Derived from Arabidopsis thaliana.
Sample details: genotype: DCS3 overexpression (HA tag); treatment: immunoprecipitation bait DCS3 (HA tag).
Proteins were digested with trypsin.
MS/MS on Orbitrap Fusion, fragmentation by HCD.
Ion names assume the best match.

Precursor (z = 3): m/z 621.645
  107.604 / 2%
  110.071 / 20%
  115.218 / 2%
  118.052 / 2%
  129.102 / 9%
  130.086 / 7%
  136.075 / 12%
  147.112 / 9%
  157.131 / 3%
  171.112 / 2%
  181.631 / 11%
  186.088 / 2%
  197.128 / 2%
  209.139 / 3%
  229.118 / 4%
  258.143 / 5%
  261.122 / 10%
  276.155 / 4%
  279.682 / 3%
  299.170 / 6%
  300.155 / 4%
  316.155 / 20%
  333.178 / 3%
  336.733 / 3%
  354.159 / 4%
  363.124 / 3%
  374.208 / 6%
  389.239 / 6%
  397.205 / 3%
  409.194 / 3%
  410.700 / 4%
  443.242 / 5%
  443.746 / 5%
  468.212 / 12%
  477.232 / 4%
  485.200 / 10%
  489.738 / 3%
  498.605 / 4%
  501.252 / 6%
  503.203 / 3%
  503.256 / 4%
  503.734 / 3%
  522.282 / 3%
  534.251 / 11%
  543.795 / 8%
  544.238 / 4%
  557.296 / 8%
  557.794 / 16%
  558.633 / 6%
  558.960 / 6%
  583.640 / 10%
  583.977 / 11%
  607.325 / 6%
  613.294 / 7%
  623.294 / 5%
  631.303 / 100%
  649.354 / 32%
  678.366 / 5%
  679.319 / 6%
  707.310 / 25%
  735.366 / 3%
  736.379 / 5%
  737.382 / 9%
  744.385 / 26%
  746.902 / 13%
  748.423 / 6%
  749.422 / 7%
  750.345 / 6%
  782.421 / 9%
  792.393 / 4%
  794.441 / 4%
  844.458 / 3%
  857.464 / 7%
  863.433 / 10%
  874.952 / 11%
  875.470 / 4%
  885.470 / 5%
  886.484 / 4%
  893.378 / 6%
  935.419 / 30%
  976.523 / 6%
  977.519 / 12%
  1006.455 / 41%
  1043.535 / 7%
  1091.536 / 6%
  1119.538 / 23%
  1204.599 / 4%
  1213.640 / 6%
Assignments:
129.102  y1-H2O
130.086  y1-NH3
136.075  immonium Y
147.112  y1
229.118  internal ID
300.155  internal IDA
316.155  y7^2
333.178  y3
354.159  b7^2
410.700  b8^2
468.212  b9^2
477.232  y5
485.200  internal PGGSAD
503.734  b10^2
534.251  y6
544.238  b6
613.294  y7-H2O
631.303  y7
707.310  b7
744.385  y8
792.393  b17-H2O^2
857.464  y9
935.419  b9
1006.455  b10
1043.535  y11
1119.538  b11
Proposed peptides:
1) GRDGGTYIDAILPGGSADK 0.99
Mods: none; Calculated monoisotopic mass: 1861.9170 Da; Share of listed intensity explained: 50%; Bonds covered: 11 of 18; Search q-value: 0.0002; Precursor neutral mass: 1861.913 Da